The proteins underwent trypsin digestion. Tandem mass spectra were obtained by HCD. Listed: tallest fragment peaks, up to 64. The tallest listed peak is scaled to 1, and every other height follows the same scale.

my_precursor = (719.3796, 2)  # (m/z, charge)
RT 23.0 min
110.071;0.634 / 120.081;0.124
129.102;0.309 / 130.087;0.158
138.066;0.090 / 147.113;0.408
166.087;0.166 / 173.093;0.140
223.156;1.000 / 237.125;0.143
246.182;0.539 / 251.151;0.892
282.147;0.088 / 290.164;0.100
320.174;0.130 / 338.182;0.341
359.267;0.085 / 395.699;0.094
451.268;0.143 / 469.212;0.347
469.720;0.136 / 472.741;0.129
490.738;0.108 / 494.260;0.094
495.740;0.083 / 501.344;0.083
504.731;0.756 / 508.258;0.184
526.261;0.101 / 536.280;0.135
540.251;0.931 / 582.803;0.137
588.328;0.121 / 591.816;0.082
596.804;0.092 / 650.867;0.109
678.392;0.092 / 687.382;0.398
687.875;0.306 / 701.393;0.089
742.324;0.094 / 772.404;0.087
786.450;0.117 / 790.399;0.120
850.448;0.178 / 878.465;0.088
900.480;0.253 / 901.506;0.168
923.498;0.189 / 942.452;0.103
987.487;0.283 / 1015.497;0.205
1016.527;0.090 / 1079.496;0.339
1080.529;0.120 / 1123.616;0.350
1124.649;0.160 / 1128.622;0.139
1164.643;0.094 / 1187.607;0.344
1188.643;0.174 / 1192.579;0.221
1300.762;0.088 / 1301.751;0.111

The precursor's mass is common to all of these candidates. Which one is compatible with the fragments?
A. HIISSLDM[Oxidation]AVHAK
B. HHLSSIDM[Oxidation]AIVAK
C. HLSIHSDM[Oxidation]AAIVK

The answer is HLSIHSDM[Oxidation]AAIVK, option C. b and y ions with a match: 5 for A, 7 for B and 19 for C.

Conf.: 99%
Assignments:
  110.07 imm(H)
  129.10 y1-H2O
  130.09 y1-NH3
  147.11 y1
  223.16 a2
  246.18 y2
  251.15 b2
  320.17 b3-H2O
  338.18 b3
  359.27 y3
  395.70 b7(2+)
  451.27 b4
  469.21 b8(2+)
  501.34 y5
  504.73 b9(2+)
  540.25 b10(2+)
  588.33 b5
  596.80 b11(2+)
  687.38 precursor-CH4SO(2+)
  790.40 b7
  850.45 y8
  923.50 y9-CH4SO
  987.49 y9
  1015.50 b10-CH4SO
  1079.50 b10
  1123.62 y11-CH4SO
  1187.61 y11
  1192.58 b11